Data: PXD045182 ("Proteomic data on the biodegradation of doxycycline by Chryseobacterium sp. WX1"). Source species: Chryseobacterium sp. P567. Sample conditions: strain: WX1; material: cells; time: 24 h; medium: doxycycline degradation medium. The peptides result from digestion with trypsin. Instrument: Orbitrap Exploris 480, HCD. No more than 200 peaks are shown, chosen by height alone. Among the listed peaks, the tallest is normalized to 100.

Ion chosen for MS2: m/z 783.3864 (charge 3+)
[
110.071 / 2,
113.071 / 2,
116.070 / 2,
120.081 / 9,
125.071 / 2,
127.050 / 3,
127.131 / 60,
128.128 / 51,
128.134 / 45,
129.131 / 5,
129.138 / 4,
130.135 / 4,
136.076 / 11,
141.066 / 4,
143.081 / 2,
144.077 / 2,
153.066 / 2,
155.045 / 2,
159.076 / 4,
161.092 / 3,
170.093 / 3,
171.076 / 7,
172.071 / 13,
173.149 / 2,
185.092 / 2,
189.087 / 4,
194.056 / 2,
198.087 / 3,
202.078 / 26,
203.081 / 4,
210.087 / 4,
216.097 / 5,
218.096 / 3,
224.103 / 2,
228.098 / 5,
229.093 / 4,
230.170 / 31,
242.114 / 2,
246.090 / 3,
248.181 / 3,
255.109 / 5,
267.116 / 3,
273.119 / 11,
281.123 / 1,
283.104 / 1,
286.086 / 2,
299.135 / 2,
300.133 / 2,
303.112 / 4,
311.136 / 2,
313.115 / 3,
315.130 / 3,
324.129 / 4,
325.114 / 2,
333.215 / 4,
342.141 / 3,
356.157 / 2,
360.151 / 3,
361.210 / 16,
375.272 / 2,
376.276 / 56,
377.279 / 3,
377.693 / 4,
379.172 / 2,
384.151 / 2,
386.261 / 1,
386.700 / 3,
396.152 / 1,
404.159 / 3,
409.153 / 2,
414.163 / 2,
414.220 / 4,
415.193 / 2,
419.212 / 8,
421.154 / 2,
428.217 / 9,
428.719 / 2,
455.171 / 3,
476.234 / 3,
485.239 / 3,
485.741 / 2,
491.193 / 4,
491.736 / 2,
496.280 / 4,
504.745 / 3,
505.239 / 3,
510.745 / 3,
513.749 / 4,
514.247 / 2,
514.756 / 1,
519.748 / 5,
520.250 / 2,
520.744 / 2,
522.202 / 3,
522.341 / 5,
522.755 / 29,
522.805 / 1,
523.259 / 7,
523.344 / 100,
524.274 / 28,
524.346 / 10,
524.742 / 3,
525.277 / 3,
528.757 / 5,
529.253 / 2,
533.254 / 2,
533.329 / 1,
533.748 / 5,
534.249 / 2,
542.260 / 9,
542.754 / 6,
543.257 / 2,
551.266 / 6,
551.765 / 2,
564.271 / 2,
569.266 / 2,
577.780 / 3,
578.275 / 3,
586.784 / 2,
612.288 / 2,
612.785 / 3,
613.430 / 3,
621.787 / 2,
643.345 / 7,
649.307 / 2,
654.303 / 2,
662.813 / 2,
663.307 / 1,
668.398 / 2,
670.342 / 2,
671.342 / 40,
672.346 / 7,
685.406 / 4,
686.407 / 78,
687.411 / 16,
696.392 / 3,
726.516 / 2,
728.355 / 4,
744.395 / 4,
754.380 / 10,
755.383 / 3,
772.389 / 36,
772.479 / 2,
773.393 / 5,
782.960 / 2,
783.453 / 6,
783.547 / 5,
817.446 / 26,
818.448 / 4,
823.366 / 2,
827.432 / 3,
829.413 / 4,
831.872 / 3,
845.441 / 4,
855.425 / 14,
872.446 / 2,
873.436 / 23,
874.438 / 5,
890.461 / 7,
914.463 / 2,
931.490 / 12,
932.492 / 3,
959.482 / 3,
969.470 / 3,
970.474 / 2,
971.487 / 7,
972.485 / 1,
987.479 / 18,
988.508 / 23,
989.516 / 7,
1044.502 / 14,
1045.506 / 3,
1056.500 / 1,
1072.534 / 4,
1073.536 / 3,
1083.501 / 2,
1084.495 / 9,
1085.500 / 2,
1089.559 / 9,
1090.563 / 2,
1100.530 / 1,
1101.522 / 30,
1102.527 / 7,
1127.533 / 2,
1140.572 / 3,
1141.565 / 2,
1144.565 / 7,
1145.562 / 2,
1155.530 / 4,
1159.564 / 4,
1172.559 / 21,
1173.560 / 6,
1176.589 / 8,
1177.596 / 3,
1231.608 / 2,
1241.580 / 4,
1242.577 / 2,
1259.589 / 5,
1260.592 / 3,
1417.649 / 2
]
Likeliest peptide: [TMT6plex]-MYFTTNGGASTGNMYFK[TMT6plex]
Probability correct: 0.99
Chemical formula: C100[13C]8H160N22[15N]2O30S2
Monoisotopic mass: 2347.1383 Da
Error: -0.4 ppm
Explained intensity: 74%
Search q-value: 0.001
From protein: T9SS type A sorting domain-containing protein (EU348_08870, A0A411DLN1)
Protein positions: 312-328
Precursor neutral mass: 2347.137 Da
Order not fixed by the main ion series: none
Peak assignments: y1 +K[TMT6plex] (376.276) | y2 +F (523.344) | y3 +Y (686.407) | y4 +M (817.446) | y5 +N (931.490) | y6 +G (988.508) | y7 +T (1089.559) | y8 +S (1176.589) | b1 +[TMT6plex]-M (361.210) | b2 +Y (524.274) | b3 +F (671.342) | b4 +T (772.389) | b5 +T (873.436) | b6 +N (987.479) | b7 +G (1044.502) | b8 +G (1101.522) | b9 +A (1172.559) | b10 +S (1259.589) | b12 +TG (1417.649) | y3-H2O (668.398) | y5-NH3 (914.463) | y6-NH3 (971.487) | y7-NH3 (1072.534) | y8-NH3 (1159.564) | b4-H2O (754.380) | b5-H2O (855.425) | b6-H2O (969.470) | b8-NH3 (1084.495) | b9-NH3 (1155.530) | b10-H2O (1241.580) | a1 (333.215) | a2 (496.280) | a3 (643.345) | a4 (744.395) | a5 (845.441) | a6 (959.482) | a9 (1144.565) | AS-H2O internal (141.066) | NG-CO internal (144.077) | AS internal (159.076) | ST-CO internal (161.092) | ST-H2O internal (171.076) | NG internal (172.071) | ST internal (189.087) | TN-H2O internal (198.087) | TN internal (216.097) | NM-CO internal (218.096) | NGG internal (229.093) | NM internal (246.090) | TNG-H2O internal (255.109) | TNG internal (273.119) | NGGA internal (300.133) | GNM internal (303.112) | YF internal (311.136) | STGN internal (360.151) | TGNM internal (404.159) | NMY internal (409.153) | Imm-F (120.081) | Imm-Y (136.076) | cleaved tag (230.170) | reporter ion (127.131) | reporter ion (128.128) | reporter ion (128.134) | reporter ion (129.131) | reporter ion (129.138) | reporter ion (130.135) | y1 isotope (377.279) | y2 isotope (524.346) | b2 isotope (525.277) | b3 isotope (672.346) | y3 isotope (687.411) | b4-H2O isotope (755.383) | b4 isotope (773.393) | y4 isotope (818.448) | b5 isotope (874.438) | y5 isotope (932.492) | b6-H2O isotope (970.474) | y6-NH3 isotope (972.485) | y6 isotope (989.516) | b7 isotope (1045.506) | y7-NH3 isotope (1073.536) | b8-NH3 isotope (1085.500) | y7 isotope (1090.563) | b8 isotope (1102.527) | a9 isotope (1145.562) | b9 isotope (1173.560) | y8 isotope (1177.596) | b10-H2O isotope (1242.577) | b10 isotope (1260.592)